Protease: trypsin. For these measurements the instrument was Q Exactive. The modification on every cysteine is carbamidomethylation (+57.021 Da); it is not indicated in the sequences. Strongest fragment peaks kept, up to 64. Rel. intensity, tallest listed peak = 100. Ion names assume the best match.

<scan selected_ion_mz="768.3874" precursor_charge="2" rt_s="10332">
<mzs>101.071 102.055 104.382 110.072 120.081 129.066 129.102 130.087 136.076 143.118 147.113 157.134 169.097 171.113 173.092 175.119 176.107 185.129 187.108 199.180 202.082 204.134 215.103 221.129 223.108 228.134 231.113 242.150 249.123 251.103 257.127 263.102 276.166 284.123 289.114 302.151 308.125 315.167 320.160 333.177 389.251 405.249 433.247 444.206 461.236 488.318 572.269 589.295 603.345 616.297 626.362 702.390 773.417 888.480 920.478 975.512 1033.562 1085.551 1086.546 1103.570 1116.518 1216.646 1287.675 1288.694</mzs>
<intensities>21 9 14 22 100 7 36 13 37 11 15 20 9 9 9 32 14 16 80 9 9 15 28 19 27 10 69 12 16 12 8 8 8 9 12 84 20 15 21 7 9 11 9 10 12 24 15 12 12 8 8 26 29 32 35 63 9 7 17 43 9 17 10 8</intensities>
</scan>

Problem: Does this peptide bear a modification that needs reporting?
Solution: Nope.

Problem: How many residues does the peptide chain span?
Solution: 14 amino acid residues.

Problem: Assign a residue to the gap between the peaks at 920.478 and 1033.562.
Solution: The residue mass of leucine or isoleucine (L/I) is 113.084, which matches the gap of 113.084.

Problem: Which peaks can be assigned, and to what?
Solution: 120.081 [immonium F], 187.108 [a2], 129.102 [y1-H2O], 920.478 [y8], 773.417 [y7], 215.103 [b2], 101.071 [immonium Q], 147.113 [y1], 204.134 [y2], 315.167 [y3-H2O], 572.269 [y5-NH3], 130.087 [y1-NH3], 461.236 [y4], 589.295 [y5], 289.114 [int. SSN], 444.206 [y4-NH3], 102.055 [immonium E], 284.123 [b3-H2O], 1033.562 [y9], 616.297 [b6], 333.177 [y3]

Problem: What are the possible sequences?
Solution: DVSSNLFALQQEGK, 99%
Further peaks fit a co-eluting peptide: FTALQSGEVDVLTR/2 at m/z 768.41, with 175.119 [y1], 249.123 [b2], 276.166 [y2], 320.160 [b3], 389.251 [y3], 433.247 [b4], 488.318 [y4], 603.345 [y5], 888.480 [y8], 975.512 [y9], 1103.570 [y10]